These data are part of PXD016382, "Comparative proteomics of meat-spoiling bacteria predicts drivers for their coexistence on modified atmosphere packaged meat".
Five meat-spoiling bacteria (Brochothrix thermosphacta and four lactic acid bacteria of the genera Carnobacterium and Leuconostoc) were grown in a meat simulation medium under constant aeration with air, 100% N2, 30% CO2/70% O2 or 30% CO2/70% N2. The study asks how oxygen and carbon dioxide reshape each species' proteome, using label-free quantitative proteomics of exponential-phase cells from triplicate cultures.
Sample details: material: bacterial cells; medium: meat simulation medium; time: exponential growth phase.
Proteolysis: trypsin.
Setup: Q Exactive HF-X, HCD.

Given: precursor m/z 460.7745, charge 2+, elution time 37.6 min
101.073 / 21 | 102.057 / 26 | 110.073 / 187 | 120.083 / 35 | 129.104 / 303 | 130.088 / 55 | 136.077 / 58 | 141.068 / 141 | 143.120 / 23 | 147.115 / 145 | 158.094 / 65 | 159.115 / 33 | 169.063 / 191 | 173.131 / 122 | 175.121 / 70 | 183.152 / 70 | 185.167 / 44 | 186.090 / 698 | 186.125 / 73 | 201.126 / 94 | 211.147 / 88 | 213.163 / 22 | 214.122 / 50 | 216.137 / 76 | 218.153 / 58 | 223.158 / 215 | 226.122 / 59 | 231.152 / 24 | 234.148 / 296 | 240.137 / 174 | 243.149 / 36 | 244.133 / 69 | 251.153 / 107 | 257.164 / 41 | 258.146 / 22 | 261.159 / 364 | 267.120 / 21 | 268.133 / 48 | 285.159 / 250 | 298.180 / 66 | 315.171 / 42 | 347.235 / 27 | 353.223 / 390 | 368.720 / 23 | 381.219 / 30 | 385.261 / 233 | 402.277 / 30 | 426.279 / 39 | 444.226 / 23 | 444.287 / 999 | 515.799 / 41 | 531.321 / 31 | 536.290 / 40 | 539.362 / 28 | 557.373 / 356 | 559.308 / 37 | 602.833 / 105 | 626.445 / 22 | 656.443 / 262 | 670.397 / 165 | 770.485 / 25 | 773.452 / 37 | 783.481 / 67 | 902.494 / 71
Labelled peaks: 175.121 (y1 +R), 385.261 (y3 +PI), 670.397 (y6 +GID), 783.481 (y7 +I), 251.153 (b2 +HI), 536.290 (b5 +GID), 158.094 (y1-17), 223.158 (a2), 110.073 (imm H)
Call: HIGIDPIR (0.95)
Modifications: none; Formula: C41H69N13O11; Error: +11.4 ppm; Share of listed intensity explained: 15%; Backbone bonds with an ion: 4 of 7; Observed mass: 919.534 Da